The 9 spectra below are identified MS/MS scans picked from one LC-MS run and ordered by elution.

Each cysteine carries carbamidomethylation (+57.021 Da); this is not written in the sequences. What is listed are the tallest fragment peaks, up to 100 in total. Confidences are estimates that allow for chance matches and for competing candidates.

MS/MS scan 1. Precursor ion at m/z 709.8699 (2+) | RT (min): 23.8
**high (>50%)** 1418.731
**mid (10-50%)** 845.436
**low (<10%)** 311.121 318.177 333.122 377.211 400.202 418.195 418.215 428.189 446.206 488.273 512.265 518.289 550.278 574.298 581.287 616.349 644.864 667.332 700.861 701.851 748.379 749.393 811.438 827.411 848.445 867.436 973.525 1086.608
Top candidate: MGGSLKPIEETTR
Confidence in the match: 0.90
Monoisotopic mass: 1417.7235 Da | Matched intensity: 85% | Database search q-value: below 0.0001 | Source protein: Uncharacterized protein (CCNA_03325, A0A0H3CBB1) | Residues: 90-102
Peak assignments: b4 (333.122); y3 (377.211); b5-H2O (428.189); b5 (446.206); b6 (574.298); parent-H2O(2+) (700.861); y6 (748.379); y7-H2O (827.411); y7 (845.436); y8 (973.525); y9 (1086.608); parent (1418.731)

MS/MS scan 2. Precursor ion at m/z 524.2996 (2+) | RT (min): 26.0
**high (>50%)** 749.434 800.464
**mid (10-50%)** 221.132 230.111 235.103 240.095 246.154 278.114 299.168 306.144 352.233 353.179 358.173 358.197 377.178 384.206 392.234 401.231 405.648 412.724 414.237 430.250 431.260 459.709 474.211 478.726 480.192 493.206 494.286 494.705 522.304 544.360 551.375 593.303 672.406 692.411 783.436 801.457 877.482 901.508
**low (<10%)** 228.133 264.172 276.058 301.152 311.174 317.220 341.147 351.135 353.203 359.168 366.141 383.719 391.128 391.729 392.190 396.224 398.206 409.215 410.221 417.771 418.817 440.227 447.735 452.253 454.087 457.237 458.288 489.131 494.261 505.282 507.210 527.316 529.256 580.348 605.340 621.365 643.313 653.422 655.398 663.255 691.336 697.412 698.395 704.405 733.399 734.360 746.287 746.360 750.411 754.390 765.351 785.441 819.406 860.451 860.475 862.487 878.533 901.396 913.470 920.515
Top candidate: AVQGAVLYAR
Confidence in the match: 0.99
Monoisotopic mass: 1046.5873 Da | Matched intensity: 18% | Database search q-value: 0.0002 | Source protein: Chromosome partition protein Smc (smc, B8GZ28) | Residues: 227-236
Peak assignments: y2 (246.154); b3 (299.168); y3-NH3 (392.190); y3 (409.215); y4-NH3 (505.282); y4 (522.304); y5 (621.365); y6 (692.411); y7 (749.434); y8-NH3 (860.451); y8 (877.482)

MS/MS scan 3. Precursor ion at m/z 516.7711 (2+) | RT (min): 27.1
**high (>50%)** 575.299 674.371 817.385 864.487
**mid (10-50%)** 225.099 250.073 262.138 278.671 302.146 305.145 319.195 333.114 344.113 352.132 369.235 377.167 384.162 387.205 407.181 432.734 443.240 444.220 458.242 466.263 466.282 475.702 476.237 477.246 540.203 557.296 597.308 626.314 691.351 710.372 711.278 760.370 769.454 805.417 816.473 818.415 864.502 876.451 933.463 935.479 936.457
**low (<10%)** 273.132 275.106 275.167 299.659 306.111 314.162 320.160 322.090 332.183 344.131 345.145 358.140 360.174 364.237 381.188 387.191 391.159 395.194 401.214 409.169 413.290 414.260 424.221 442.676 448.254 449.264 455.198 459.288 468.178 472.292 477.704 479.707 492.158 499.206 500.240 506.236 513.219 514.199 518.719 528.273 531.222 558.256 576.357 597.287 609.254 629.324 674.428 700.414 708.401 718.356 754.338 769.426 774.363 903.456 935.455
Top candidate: VGAMVVVDDK
Confidence in the match: 0.99
Monoisotopic mass: 1031.5321 Da | Matched intensity: 23% | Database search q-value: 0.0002 | Source protein: CBS domain containing protein (CCNA_02709, A0A0H3CBA0) | Residues: 35-44
Peak assignments: y2 (262.138); y3 (377.167); b5 (458.242); y4 (476.237); y5-H2O (557.296); y5 (575.299); y6 (674.371); y7 (805.417); y8 (876.451); y9 (933.463)

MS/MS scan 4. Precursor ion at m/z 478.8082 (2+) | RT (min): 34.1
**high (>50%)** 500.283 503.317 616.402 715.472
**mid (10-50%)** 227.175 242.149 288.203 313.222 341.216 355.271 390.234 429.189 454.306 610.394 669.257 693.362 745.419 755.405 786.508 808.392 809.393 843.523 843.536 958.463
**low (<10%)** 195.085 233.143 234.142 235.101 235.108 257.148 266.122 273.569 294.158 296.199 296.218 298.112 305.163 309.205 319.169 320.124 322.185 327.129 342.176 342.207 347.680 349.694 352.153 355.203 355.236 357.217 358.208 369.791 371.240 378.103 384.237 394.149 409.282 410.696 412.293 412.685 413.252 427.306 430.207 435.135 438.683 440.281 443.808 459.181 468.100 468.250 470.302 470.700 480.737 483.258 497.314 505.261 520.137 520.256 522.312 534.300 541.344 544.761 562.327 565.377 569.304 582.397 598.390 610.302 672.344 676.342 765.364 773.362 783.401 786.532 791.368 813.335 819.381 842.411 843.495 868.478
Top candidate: LGAVIIGVSK
Confidence in the match: 0.99
Monoisotopic mass: 955.6066 Da | Matched intensity: 40% | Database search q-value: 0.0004 | Source protein: thioredoxin-dependent peroxiredoxin (CCNA_01947, A0A0H3CAR2) | Residues: 60-69
Peak assignments: y2 (234.142); b3 (242.149); a4 (313.222); b4 (341.216); y4 (390.234); b5 (454.306); parent-NH3(2+) (470.302); y5 (503.317); y6-H2O (598.390); y6 (616.402); y7 (715.472); y8 (786.508); y9 (843.536)

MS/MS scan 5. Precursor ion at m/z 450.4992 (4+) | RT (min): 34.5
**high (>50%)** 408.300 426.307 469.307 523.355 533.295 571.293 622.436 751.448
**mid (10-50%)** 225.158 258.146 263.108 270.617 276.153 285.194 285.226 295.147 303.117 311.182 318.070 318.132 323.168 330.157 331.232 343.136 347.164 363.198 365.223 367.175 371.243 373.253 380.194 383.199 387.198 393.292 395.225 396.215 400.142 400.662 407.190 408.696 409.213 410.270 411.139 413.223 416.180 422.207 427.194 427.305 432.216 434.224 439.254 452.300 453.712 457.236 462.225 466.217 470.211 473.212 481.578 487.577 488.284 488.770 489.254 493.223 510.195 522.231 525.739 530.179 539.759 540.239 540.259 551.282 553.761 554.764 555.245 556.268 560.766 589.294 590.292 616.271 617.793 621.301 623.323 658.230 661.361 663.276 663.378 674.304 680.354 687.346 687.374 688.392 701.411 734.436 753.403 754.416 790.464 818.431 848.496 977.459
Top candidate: ALKLPVVTCHFKEEK
Confidence in the match: 0.90
Monoisotopic mass: 1797.9811 Da | Matched intensity: 26% | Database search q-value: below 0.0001 | Source protein: UPF0246 protein CCNA_03496 (CCNA_03496, B8H5B6) | Residues: 181-195
Peak assignments: y2-H2O (258.146); y2 (276.153); a3 (285.226); b4-H2O (408.300); y6(2+) (409.213); b4 (426.307); b5 (523.355); y4 (533.295); y8(2+) (539.759); y8(2+) iso1 (540.259); y9(2+) (589.294); b6 (622.436); y5 (680.354); y11(2+) (687.346); b14-NH3(2+) (818.431); y7 (977.459)

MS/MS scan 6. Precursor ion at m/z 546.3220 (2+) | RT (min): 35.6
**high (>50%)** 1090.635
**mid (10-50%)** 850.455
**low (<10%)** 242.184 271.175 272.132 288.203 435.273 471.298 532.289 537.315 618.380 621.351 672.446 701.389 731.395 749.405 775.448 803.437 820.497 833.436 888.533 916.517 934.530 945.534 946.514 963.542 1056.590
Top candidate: KLTQWFLR
Confidence in the match: 0.99
Monoisotopic mass: 1090.6287 Da | Matched intensity: 33% | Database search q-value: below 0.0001 | Source protein: Leucine--tRNA ligase (leuS, B8GW27) | Residues: 187-194
Peak assignments: b2 (242.184); y2-NH3 (271.175); y2 (288.203); y3 (435.273); b4 (471.298); parent-H2O(2+) (537.315); y4 (621.351); y5 (749.405); y6-NH3 (833.436); y6 (850.455); y7-H2O (945.534); y7-NH3 (946.514); y7 (963.542)

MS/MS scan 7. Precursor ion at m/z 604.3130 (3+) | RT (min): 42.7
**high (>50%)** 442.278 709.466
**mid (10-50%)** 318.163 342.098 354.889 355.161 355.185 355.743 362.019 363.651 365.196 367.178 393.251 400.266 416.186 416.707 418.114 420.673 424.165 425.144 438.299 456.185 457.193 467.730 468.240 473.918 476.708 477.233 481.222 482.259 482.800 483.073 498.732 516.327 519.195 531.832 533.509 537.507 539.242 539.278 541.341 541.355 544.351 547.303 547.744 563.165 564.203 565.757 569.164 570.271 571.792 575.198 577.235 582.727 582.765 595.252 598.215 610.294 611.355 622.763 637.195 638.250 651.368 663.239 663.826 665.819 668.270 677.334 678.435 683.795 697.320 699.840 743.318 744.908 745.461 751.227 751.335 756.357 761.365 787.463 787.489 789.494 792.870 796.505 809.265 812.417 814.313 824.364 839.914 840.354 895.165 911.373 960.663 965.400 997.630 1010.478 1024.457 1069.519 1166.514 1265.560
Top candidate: GGQGCAAPDPIFVVGLPR
Confidence in the match: 0.90
Monoisotopic mass: 1809.9196 Da | Matched intensity: 16% | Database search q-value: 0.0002 | Source protein: Tetratricopeptide repeat family protein (CCNA_03228, A0A0H3CBU7) | Residues: 413-430
Peak assignments: y4 (442.278); y5 (541.341); y7 (787.489); b9 (814.313); b10 (911.373); y9 (997.630); b11 (1024.457)

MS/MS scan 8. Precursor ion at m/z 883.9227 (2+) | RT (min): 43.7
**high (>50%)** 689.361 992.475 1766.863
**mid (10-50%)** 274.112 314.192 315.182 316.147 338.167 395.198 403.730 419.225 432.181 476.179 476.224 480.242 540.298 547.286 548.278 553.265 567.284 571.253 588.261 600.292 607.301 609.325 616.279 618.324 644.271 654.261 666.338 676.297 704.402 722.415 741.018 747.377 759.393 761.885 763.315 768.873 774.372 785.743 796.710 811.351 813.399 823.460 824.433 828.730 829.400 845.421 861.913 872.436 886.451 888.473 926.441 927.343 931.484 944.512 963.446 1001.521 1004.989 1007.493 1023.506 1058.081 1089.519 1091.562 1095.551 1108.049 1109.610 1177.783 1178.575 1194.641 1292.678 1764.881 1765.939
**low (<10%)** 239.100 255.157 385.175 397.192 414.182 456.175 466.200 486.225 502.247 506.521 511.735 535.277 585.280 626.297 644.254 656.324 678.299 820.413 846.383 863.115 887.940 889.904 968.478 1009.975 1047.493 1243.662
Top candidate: SLDCISVFAADLDGAGR
Confidence in the match: 0.90
Monoisotopic mass: 1765.8305 Da | Matched intensity: 18% | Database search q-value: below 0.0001 | Source protein: Allophanate hydrolase (CCNA_01906, A0A0H3CAL6) | Residues: 208-224
Peak assignments: b3 (316.147); b4 (476.179); b5-H2O (571.253); b6 (676.297); y8 (774.372); y9 (845.421); y10 (992.475); y12 (1178.575)

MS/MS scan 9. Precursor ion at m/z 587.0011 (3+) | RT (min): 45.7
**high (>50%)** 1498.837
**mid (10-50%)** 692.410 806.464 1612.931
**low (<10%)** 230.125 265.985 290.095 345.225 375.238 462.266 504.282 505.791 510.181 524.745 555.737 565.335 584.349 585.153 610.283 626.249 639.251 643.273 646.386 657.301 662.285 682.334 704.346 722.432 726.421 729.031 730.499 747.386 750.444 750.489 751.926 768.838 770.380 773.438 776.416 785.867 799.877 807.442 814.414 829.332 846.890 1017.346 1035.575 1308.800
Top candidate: FLDLMRPLGLVELSR
Confidence in the match: 0.99
Monoisotopic mass: 1757.9862 Da | Matched intensity: 49% | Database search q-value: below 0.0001 | Source protein: Acetolactate synthase small subunit (CCNA_02186, A0A0H3CBE5) | Residues: 158-172
Peak assignments: y3 (375.238); y4 (504.282); y12(2+) (692.410); y7 (773.438); b6 (776.416); y14(2+) (806.464); y13 (1498.837)

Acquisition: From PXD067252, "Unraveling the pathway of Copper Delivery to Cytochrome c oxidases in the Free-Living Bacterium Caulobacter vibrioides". The origin of the sample is Caulobacter vibrioides NA1000. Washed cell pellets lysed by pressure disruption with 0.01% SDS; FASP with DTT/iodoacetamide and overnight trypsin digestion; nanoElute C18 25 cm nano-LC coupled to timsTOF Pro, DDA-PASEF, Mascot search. Sample details: strain: NA1000; material: whole cells. The peptides come from proteins digested with trypsin. Note that the instrument was timsTOF Pro.